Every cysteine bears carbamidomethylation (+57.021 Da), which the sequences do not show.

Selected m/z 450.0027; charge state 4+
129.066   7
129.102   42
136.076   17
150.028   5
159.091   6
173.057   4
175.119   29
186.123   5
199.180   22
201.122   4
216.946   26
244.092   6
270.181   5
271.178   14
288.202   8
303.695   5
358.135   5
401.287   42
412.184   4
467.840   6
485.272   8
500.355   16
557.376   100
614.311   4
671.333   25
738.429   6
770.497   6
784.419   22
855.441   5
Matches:
1. KQLDEGIAGDNVGVLLR (99%)
Modifications: none; Monoisotopic mass: 1795.9792 Da; Precursor mass error: +1.4 ppm; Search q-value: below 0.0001; Species: Streptococcus mutans; Stretches of unproven order: K1-D4, A8-D10, N11-V12
Fragment annotation: y_5+ at 557.376 | y_3+ at 401.287 | y_1+ at 175.119 | b_6+ at 671.333 | b_7+ at 784.419 | y_4+ at 500.355 | y_2-NH3+ at 271.178 | b_4+ at 485.272 | y_2+ at 288.202 | int AG at 129.066 | y_7+ at 770.497 | int AGD at 244.092 | int AGDN at 358.135 | int GVL at 270.181 | b_5+ at 614.311 | int GD at 173.057

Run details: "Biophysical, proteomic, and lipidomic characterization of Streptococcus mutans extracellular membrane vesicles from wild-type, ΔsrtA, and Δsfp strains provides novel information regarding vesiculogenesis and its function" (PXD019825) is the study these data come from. Organism of origin: Streptococcus mutans serotype C. The sample: material: cytoplasmic membrane; medium: Terleckyj defined medium; genotype: srtA deletion. Protease used: trypsin. Measurements were performed with Q Exactive HF as the instrument.